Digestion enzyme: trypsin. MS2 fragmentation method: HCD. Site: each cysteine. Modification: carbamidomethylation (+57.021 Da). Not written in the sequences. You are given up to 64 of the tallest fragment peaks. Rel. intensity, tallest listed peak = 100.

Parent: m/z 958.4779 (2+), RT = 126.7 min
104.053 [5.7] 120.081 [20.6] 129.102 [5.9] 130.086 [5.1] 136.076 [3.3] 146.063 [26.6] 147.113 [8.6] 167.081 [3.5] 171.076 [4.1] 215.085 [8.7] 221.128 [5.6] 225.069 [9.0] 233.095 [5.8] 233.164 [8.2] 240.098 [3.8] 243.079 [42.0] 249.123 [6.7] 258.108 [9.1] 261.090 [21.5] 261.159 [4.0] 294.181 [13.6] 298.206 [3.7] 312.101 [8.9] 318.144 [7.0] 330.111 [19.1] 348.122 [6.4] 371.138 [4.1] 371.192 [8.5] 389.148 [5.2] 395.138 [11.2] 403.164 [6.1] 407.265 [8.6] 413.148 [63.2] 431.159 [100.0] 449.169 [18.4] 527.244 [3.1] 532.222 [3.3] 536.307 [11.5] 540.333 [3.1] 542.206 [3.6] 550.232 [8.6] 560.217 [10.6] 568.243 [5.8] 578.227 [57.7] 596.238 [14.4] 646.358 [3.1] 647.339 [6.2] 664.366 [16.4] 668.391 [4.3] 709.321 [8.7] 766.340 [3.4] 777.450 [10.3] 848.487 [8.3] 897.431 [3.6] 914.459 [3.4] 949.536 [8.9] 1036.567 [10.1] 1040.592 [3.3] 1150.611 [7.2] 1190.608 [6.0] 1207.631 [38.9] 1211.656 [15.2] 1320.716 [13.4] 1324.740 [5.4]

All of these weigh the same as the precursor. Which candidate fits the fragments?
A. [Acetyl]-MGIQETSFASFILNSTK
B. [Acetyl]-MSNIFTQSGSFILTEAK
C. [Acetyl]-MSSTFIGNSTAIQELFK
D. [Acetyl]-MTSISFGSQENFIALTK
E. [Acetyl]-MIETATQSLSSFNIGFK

C
Ion matches (b and y): 1 for A, 2 for B, 18 for C, 5 for D and 2 for E.

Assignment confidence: high, 99%
Fragment assignments: {"immonium M": 104.053, "immonium F": 120.081, "y_1-H2O": 129.102, "y_1-NH3": 130.086, "a_1": 146.063, "y_1": 147.113, "int TF-CO": 221.128, "a_2": 233.095, "int FI-CO": 233.164, "int QE-H2O": 240.098, "b_2-H2O": 243.079, "int TF": 249.123, "int QE": 258.108, "b_2": 261.090, "int FI": 261.159, "y_2": 294.181, "b_3-H2O": 330.111, "b_3": 348.122, "int IQE": 371.192, "y_3": 407.265, "b_4-H2O": 431.159, "b_4": 449.169, "y_4": 536.307, "a_5": 568.243, "b_5-H2O": 578.227, "b_5": 596.238, "y_5-H2O": 646.358, "y_5-NH3": 647.339, "y_5": 664.366, "b_6": 709.321, "b_7": 766.340, "y_6": 777.450, "y_7": 848.487, "y_8": 949.536, "y_9": 1036.567, "y_10": 1150.611, "y_11-NH3": 1190.608, "y_11": 1207.631, "y_12": 1320.716}